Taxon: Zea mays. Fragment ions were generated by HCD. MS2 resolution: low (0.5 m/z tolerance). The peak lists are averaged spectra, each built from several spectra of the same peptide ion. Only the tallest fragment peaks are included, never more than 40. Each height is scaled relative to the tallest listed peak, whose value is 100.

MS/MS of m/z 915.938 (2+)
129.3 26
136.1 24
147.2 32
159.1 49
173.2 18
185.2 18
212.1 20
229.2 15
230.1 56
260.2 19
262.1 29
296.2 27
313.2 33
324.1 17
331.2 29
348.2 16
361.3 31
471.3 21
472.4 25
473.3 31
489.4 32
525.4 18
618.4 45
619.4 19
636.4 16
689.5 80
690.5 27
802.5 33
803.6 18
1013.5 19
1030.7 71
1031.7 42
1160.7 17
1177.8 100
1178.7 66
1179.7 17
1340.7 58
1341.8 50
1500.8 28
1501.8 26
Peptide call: TGATC[Carbamidomethyl]YFNNLAEQTIK (very high, 99%)
Formula: C79H123N21O27S
Theoretical neutral mass: 1829.8618 Da
Matched intensity: 85%
Stretches of unproven order: T1-G2
Identified fragments: 147.2 y1, 260.2 y2, 361.3 y3, 489.4 y4, 618.4 y5, 689.5 y6, 802.5 y7, 1030.7 y9, 1177.8 y10, 1340.7 y11, 1500.8 y12, 159.1 b2, 230.1 b3, 331.2 b4, 471.3 y4-18, 472.4 y4-17, 1013.5 y9-17, 1160.7 y10-17, 212.1 b3-18, 313.2 b4-18, 473.3 b5-18, 636.4 b6-18, 136.1 imm. Y, 619.4 y5 M+1, 690.5 y6 M+1, 803.6 y7 M+1, 1031.7 y9 M+1, 1178.7 y10 M+1, 1341.8 y11 M+1, 1501.8 y12 M+1